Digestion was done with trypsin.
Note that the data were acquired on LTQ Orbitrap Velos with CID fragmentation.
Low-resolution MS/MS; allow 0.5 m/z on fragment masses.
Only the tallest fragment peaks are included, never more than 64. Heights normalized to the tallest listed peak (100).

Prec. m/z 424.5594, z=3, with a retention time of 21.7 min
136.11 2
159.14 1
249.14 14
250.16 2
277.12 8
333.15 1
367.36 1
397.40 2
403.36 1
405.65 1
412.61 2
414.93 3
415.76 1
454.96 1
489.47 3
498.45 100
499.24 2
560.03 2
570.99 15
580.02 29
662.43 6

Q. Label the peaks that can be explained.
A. 498.45 = y8++ | 580.02 = y9++ | 277.12 = b2 | 489.47 = y8-H2O++ | 570.99 = y9-H2O++ | 249.14 = a2 | 136.11 = imm(Y)

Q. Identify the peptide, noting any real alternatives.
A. LYSDKYVQQK (secure)

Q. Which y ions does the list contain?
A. y8 and y9.

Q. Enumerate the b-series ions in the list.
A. b2.

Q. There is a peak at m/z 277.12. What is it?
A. The peak at m/z 277.12 belongs to b2, i.e. the first 2 residues (LY), charge 1+.

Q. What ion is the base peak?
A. mz=498.45; ion=y8++; description=the last 8 residues (SDKYVQQK), charge 2+